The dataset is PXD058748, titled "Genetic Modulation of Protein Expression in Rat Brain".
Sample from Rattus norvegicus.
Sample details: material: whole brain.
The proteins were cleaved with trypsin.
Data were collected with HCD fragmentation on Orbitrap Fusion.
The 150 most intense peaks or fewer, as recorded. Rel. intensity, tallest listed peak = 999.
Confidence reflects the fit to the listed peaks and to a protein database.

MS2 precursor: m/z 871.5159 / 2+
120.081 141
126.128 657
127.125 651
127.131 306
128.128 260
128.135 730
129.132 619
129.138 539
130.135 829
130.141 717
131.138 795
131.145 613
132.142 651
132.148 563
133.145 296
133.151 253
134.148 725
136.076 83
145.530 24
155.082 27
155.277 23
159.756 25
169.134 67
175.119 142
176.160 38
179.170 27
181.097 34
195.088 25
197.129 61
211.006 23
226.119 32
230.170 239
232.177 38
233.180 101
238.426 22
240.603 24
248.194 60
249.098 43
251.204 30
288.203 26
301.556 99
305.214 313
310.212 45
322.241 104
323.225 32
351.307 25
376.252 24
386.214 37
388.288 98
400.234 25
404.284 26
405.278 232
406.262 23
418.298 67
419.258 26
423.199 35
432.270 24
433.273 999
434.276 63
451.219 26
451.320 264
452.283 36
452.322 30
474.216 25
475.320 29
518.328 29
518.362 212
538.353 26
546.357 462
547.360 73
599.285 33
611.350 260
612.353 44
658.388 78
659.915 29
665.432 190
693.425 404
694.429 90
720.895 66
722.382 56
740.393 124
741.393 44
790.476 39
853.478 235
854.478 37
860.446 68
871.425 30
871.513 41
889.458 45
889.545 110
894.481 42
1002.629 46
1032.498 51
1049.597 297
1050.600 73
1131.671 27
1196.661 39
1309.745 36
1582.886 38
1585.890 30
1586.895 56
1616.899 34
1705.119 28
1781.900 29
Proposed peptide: [TMTpro]-QIFPVLEC[Carbamidomethyl]K[TMTpro]
Probability correct: 99%
Monoisotopic mass: 1741.0094 Da
Intensity explained: 85%
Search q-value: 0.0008
Protein: ATP-dependent RNA helicase SUPV3L1, mitochondrial (Supv3l1, Q5EBA1)
Measured neutral mass: 1741.017 Da
Residues whose order the peaks leave open: none
Assignments:
- immonium F, 120.081
- reporter, 126.128
- reporter, 127.125
- reporter, 127.131
- reporter, 128.128
- reporter, 128.135
- reporter, 129.132
- reporter, 129.138
- reporter, 130.135
- reporter, 130.141
- reporter, 131.138
- reporter, 131.145
- reporter, 132.142
- reporter, 132.148
- reporter, 133.145
- reporter, 133.151
- reporter, 134.148
- internal PV-CO, 169.134
- internal PV, 197.129
- intact tag, 305.214
- internal PVL, 310.212
- a1, 405.278
- b1, 433.273
- b1 iso1, 434.276
- y1, 451.320
- y1 iso1, 452.322
- a2, 518.362
- b2, 546.357
- b2 iso1, 547.360
- internal PVLEC[Carbamidomethyl], 599.285
- y2, 611.350
- y2 iso1, 612.353
- a3, 665.432
- b3, 693.425
- b3 iso1, 694.429
- y3-H2O, 722.382
- y3, 740.393
- y3 iso1, 741.393
- b4, 790.476
- y4, 853.478
- y4 iso1, 854.478
- prec++, 871.513
- b5, 889.545
- b6, 1002.629
- y6, 1049.597
- y6 iso1, 1050.600
- b7, 1131.671
- y7, 1196.661
- y8, 1309.745